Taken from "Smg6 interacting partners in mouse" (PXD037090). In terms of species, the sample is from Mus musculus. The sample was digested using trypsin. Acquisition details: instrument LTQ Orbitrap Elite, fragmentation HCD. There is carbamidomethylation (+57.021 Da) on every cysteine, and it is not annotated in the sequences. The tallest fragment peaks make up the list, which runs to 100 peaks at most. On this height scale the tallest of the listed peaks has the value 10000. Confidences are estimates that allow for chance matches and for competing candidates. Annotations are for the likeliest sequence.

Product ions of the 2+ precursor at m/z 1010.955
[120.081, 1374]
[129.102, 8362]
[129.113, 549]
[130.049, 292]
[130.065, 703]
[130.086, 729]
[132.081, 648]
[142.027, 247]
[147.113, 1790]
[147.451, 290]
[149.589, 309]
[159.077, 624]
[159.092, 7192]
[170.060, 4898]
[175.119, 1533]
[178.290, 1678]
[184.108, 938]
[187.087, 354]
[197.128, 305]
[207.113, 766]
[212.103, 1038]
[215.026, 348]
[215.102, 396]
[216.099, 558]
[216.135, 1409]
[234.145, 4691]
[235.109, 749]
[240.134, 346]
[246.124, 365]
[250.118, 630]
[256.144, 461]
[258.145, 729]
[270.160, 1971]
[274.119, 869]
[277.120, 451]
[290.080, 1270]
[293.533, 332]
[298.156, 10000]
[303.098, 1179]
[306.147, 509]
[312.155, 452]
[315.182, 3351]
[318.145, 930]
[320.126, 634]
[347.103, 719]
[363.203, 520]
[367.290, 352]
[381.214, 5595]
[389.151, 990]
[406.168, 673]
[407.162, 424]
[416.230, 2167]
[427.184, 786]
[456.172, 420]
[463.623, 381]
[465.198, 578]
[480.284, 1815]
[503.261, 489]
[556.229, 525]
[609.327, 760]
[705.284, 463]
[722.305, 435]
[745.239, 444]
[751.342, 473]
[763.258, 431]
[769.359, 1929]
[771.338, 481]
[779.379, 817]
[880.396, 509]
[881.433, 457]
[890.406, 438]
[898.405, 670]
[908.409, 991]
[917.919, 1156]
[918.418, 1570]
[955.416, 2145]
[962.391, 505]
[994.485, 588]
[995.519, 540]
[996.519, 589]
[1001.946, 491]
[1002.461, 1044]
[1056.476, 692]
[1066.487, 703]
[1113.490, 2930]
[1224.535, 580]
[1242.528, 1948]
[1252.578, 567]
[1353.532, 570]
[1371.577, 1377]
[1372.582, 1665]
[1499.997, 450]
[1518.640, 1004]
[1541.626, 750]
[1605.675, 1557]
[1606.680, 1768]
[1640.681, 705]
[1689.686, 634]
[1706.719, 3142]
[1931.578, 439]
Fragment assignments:
120.08,imm. F
129.10,y1-18
130.09,y1-17
147.11,y1
159.08,int(GT)
159.09,imm. W
207.11,int(SF-28)
216.10,int(GTG)
216.14,y2-18
234.15,y2
235.11,int(SF)
277.12,int(FE)
290.08,int(EC)
298.16,b2-17
315.18,b2
347.10,int(GEC)
363.20,y3-18
381.21,y3
389.15,int(CEV)
416.23,b3
465.20,int(TSFE)
480.28,y4
503.26,b4
609.33,y5
751.34,y6-18
769.36,y6
779.38,b6
880.40,y7-18
890.41,b7-18
898.41,y7
908.41,b7
917.92,y16^2
918.42,y16^2 isotope
955.42,y8
1001.95,parent-18^2
1056.48,y9
1066.49,b9
1113.49,y10
1224.54,y11-18
1242.53,y11
1371.58,y12
1372.58,y12 isotope
1518.64,y13
1541.63,b13
1605.68,y14
1606.68,y14 isotope
1640.68,b14
1689.69,y15-17
1706.72,y15
Candidate sequences:
#1 WKTSFEEGTGECEVFSK, high, 99%
Chemical formula: C89H129N21O31S
Calculated mass: 2019.8884 Da
Explained intensity: 71%
Backbone bonds with an ion: 16 of 16
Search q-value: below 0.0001
Taxon: Mus musculus
Precursor neutral mass: 2019.895 Da
Order taken from the database: none